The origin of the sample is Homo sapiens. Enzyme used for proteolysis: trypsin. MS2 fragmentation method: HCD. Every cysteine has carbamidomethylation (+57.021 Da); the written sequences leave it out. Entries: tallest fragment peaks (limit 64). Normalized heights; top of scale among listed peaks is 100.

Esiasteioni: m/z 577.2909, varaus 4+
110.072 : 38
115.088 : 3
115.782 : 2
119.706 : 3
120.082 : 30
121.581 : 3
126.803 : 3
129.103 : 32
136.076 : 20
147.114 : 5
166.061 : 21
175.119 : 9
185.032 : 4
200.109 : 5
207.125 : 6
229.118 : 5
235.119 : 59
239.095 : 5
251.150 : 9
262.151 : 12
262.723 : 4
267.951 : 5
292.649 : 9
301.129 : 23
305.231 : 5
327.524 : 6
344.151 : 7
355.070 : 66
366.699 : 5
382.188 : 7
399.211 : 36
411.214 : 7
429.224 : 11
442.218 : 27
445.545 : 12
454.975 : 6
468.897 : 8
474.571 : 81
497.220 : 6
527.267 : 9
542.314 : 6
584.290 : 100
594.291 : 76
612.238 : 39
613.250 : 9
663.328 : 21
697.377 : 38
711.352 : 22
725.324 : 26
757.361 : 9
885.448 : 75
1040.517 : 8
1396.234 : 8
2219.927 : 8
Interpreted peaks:
175.12  y1
262.15  y2
399.21  y3
200.11  y3++
527.27  y4
584.29  y5
292.65  y5++
697.38  y6
1040.52  y9
594.29  y10++
442.22  y11+++
711.35  y12++
474.57  y12+++
429.22  b3
542.31  b4
885.45  b7
382.19  y3-NH3
411.21  b3-H2O
207.13  internal-PH-CO
229.12  internal-ID
235.12  internal-PH
251.15  internal-HI
301.13  internal-YH
612.24  internal-PHFN(+0.98)D
725.32  internal-PHFN(+0.98)DI
110.07  imm H
120.08  imm F
136.08  imm Y
Leading candidate: KYHIDLDPHFN(+0.98)DILGQHSR
Conf.: confident, 99%
Modified residues: deamidation on N11
Calculated monoisotopic mass: 2305.1240 Da
Error: +4.6 ppm
Matched intensity: 75%
Cleavages seen: 12 of 18
Protein match: Casein kinase II subunit alpha' (CSNK2A2, P19784)
Protein positions: 261-279
Taxon: Homo sapiens
Precursor neutral mass: 2305.134 Da
Residues whose order the peaks leave open: K1-H3, D5-D7, N11-I13